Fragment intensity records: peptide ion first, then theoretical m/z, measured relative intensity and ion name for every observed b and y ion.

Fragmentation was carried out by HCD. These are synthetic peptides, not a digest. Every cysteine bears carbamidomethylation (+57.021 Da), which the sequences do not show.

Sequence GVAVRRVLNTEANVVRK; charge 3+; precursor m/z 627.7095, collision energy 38
(147.113, 58) "y1+"; (157.097, 41) "b2+"; (228.134, 31) "b3+"; (320.206, 17) "b6++"; (402.282, 9) "y3+"
(483.304, 24) "b5+"; (533.828, 7) "b10++"; (598.349, 38) "b11++"; (615.394, 24) "y5+"; (633.867, 23) "b12++"
(686.431, 43) "y6+"; (690.889, 100) "b13++"; (740.423, 35) "b14++"; (789.957, 22) "b15++"; (815.473, 20) "y7+"
(916.521, 23) "y8+"; (1030.564, 13) "y9+"

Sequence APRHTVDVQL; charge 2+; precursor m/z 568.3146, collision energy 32
(132.102, 4) "y1+"; (169.097, 1) "b2+"; (260.160, 9) "y2+"; (282.156, 5) "b5++"; (325.198, 4) "b3+"
(331.690, 5) "b6++"; (359.229, 1) "y3+"; (389.204, 100) "b7++"; (438.738, 27) "b8++"; (462.257, 5) "b4+"
(474.256, 1) "y4+"; (502.767, 17) "b9++"; (532.796, 1) "y9++"; (563.305, 6) "b5+"; (662.373, 14) "b6+"
(777.400, 82) "b7+"; (811.431, 1) "y7+"; (876.469, 38) "b8+"; (967.532, 1) "y8+"; (1004.527, 5) "b9+"
(1064.585, 1) "y9+"

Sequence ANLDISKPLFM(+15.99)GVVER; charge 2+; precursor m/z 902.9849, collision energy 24
(175.119, 10) "y1+"; (186.087, 5) "b2+"; (299.171, 4) "b3+"; (304.162, 6) "y2+"; (414.198, 27) "b4+"
(527.282, 28) "b5+"; (559.320, 6) "y5+"; (596.331, 4) "y10++"; (614.314, 18) "b6+"; (639.847, 11) "y11++"
(696.389, 21) "y12++"; (706.355, 3) "y6+"; (742.409, 20) "b7+"; (753.903, 6) "y13++"; (810.445, 13) "y14++"
(853.424, 5) "y7+"; (1063.560, 100) "y9+"; (1191.655, 10) "y10+"; (1278.688, 21) "y11+"

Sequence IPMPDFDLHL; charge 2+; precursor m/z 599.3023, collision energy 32
(132.102, 8) "y1+"; (211.144, 30) "b2+"; (269.161, 25) "y2+"; (382.245, 15) "y3+"; (428.714, 10) "y7++"
(494.234, 13) "y8++"; (542.760, 10) "y9++"; (644.340, 12) "y5+"; (816.360, 8) "b7+"; (856.420, 100) "y7+"
(987.460, 21) "y8+"; (1084.513, 15) "y9+"

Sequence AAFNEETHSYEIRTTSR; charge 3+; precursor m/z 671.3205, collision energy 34
(143.081, 20) "b2+"; (175.119, 21) "y1+"; (262.151, 3) "y2+"; (290.150, 7) "b3+"; (310.677, 1) "y5++"
(363.199, 3) "y3+"; (367.219, 45) "y6++"; (404.193, 3) "b4+"; (464.246, 8) "y4+"; (513.272, 12) "y8++"
(533.235, 3) "b5+"; (556.788, 41) "y9++"; (625.318, 56) "y10++"; (675.842, 84) "y11++"; (733.432, 6) "y6+"
(740.363, 81) "y12++"; (774.857, 2) "b13++"; (804.884, 68) "y13++"; (861.906, 100) "y14++"; (919.421, 2) "b16++"
(935.440, 45) "y15++"; (970.958, 5) "y16++"; (1025.537, 2) "y8+"; (1112.569, 3) "y9+"